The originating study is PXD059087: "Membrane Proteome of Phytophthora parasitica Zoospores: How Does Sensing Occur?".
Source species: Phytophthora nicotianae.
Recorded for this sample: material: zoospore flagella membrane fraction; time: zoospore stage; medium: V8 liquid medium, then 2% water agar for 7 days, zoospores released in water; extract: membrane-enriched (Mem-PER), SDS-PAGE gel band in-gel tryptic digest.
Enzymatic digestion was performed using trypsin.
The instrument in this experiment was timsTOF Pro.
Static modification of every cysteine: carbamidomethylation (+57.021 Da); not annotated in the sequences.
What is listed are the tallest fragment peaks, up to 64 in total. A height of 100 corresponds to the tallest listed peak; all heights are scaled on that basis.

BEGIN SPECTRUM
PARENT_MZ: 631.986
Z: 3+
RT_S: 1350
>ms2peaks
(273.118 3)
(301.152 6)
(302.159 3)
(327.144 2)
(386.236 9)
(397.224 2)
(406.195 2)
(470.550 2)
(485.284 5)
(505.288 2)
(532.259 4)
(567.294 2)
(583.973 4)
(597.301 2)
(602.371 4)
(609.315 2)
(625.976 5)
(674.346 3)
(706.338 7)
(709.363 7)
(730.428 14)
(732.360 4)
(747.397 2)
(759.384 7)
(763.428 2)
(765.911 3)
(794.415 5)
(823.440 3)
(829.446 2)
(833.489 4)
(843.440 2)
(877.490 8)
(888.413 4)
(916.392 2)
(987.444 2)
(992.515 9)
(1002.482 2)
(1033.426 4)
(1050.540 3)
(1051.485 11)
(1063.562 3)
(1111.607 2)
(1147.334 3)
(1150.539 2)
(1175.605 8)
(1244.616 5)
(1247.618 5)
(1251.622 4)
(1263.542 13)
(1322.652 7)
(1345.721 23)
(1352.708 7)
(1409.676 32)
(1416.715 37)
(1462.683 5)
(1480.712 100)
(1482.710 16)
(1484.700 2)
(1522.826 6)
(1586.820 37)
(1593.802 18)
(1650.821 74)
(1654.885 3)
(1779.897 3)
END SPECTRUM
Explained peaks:
1175.605  y10
1322.652  y11 +M(+15.99)
1409.676  y12 +S
1480.712  y13 +A
1593.802  y14 +I
1650.821  y15 +G
301.152  b4
759.384  b15(2+)
1002.482  y8-NH3
1111.607  y10-CH4SO
1416.715  y13-CH4SO
1586.820  y15-CH4SO
625.976  parent-H2O(3+)
ID: SGVGIASM(+15.99)GVM(+15.99)RPELAMR
Estimated probability: 0.70
Other candidates: SGVGIASM(+15.99)GVMRPELAM(+15.99)R - 0.20
The doubt is over which residue is modified.
Neutral mass: 1892.936 Da
Looks chimeric with: NSADFGASQVLR [z=2] - y7 730.428, y8 877.490, y9 992.515, y10 1063.562